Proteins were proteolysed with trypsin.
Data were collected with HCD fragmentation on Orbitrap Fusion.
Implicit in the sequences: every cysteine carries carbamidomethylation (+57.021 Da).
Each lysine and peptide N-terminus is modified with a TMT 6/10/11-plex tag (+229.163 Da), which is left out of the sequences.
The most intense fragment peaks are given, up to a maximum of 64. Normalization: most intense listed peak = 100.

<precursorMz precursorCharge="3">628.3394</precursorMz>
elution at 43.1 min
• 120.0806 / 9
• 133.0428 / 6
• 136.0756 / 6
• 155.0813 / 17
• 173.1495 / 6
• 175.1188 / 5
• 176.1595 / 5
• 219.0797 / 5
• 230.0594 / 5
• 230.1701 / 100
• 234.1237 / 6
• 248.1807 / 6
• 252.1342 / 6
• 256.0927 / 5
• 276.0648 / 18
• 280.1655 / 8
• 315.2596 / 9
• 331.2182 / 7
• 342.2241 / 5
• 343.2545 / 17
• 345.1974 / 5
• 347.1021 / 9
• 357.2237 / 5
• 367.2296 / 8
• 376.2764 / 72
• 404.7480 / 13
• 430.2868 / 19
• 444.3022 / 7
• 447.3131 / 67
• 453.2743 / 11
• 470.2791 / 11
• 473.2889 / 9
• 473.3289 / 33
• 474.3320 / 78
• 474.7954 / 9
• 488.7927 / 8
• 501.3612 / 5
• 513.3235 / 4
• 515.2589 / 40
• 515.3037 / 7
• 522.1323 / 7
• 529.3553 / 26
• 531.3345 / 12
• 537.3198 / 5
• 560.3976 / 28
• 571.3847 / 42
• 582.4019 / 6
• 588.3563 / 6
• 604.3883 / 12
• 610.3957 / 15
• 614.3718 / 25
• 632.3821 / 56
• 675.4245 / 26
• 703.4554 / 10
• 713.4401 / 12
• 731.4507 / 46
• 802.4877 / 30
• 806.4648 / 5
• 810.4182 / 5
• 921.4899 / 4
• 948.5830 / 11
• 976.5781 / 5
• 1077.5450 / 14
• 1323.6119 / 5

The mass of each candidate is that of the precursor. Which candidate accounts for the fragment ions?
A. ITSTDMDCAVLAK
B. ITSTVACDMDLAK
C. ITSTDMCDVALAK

It is B, ITSTVACDMDLAK.

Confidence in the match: 99%
Ion assignments: 133.0428 (imm. C(cam)), 230.1701 (whole tag), 276.0648 (internal CD), 315.2596 (a1), 343.2545 (b1), 347.1021 (internal ACD), 376.2764 (y1), 430.2868 (y2-NH3), 444.3022 (b2), 447.3131 (y2), 513.3235 (b3-H2O), 522.1323 (internal CDMD), 531.3345 (b3), 560.3976 (y3), 604.3883 (a4), 614.3718 (b4-H2O), 632.3821 (b4), 675.4245 (y4), 703.4554 (a5), 713.4401 (b5-H2O), 731.4507 (b5), 802.4877 (b6), 806.4648 (y5), 921.4899 (y6), 1077.5450 (b8), 1323.6119 (b10)